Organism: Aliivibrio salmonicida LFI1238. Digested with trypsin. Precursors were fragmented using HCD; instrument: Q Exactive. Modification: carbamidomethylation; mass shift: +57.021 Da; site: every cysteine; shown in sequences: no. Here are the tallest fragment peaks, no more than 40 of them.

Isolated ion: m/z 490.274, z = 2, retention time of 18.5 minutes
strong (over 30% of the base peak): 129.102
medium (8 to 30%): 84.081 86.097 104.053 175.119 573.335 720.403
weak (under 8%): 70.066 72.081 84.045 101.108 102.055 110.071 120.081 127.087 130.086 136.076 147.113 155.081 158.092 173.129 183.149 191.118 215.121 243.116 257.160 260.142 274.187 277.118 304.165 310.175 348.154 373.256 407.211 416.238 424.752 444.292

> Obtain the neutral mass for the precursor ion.
Take the m/z, subtract 1.00728, multiply what remains by 2, and you get 978.533 Da.

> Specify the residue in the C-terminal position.
Arginine (R)

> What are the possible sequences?
MKFEAVVR
Estimated confidence: 99%

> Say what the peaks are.
y1 175.119, y2 274.187, y3 373.256, y4 444.292, y5 573.335, y6 720.403, y7^2+ 424.752, b2 260.142, b3 407.211, y1-NH3 158.092, y2-NH3 257.160, y7-NH3^2+ 416.238, b2-NH3 243.116, int FEA 348.154, imm. V 72.081, imm. E-H2O 84.045, imm. K-NH3 84.081, imm. K 101.108, imm. E 102.055, imm. M 104.053, imm. F 120.081

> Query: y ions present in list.
y1, y2, y3, y4, y5, y6 and y7.